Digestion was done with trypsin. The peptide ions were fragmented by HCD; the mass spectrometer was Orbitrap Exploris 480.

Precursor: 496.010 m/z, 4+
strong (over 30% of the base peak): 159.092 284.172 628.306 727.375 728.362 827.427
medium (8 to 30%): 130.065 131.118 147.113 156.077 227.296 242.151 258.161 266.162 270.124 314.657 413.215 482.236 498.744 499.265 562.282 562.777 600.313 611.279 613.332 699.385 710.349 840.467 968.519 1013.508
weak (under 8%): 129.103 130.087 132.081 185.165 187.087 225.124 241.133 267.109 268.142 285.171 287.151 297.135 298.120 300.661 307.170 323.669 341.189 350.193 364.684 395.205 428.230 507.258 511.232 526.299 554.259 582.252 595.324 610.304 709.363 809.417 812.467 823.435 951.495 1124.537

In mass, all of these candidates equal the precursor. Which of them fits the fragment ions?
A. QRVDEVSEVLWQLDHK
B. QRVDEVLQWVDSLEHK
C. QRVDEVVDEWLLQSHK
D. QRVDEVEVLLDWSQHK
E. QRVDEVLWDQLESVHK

B. In terms of matched b and y ions, the counts are 7 for A, 18 for B, 7 for C, 7 for D and 8 for E.

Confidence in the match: 0.99
Annotation:
  147.113 y1
  284.172 y2
  413.215 y3
  526.299 y4
  613.332 y5
  307.170 y5²⁺
  728.362 y6
  364.684 y6²⁺
  827.427 y7
  1013.508 y8
  507.258 y8²⁺
  285.171 b2
  499.265 b4
  628.306 b5
  314.657 b5²⁺
  727.375 b6
  840.467 b7
  968.519 b8
  129.103 y1-H2O
  130.087 y1-NH3
  266.162 y2-H2O
  395.205 y3-H2O
  595.324 y5-H2O
  809.417 y7-H2O
  498.744 y8-NH3²⁺
  1124.537 y9-NH3
  562.282 y9-H2O²⁺
  562.777 y9-NH3²⁺
  268.142 b2-NH3
  482.236 b4-NH3
  241.133 b4-H2O²⁺
  611.279 b5-NH3
  709.363 b6-H2O
  710.349 b6-NH3
  823.435 b7-NH3
  951.495 b8-NH3
  600.313 a5
  699.385 a6
  812.467 a7
  242.151 internal LQ
  267.109 internal EH
  428.230 internal LQW
  159.092 immonium W